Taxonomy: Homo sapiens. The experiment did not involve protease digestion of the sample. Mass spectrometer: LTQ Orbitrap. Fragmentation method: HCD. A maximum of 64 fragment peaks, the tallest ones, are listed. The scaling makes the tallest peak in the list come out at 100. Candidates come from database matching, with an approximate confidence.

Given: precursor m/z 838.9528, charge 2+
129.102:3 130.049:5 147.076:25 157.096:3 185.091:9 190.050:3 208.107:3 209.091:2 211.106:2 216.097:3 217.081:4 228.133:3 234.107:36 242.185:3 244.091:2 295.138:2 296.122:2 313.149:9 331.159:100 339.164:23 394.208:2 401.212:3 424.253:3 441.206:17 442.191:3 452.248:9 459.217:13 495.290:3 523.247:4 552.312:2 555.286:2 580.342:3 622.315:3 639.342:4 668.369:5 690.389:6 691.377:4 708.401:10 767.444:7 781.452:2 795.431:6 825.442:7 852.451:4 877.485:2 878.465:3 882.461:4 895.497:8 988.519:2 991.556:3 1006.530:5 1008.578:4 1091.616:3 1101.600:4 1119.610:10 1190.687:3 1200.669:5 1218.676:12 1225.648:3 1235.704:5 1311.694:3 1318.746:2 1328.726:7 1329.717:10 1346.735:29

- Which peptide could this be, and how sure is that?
  [Gln->pyro-Glu]-QVQLQQSGPGLVKPSQ (prob. 0.95)

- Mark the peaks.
  147.08 y1, 234.11 y2, 331.16 y3, 1225.65 y12, 211.11 b2, 339.16 b3, 452.25 b4, 1346.74 b13, 130.05 y1-NH3, 216.10 y2-H2O, 217.08 y2-NH3, 313.15 y3-H2O, 1328.73 b13-H2O, 1329.72 b13-NH3, 424.25 a4, 1318.75 a13, 157.10 int PS-CO, 185.09 int PS, 228.13 int VQ

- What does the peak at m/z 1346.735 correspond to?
  The annotation at m/z 1346.735 is b13, which stands for the first 13 residues (QVQLQQSGPGLVK), charge 1+.

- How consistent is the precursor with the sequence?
  Error in ppm: +1.0 (calculated m/z 838.9519).

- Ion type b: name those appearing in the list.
  b2, b3, b4 and b13.

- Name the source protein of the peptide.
  Immunoglobulin heavy variable 6-1 (IGHV6-1, A0A0B4J1U7), residues 21 to 36.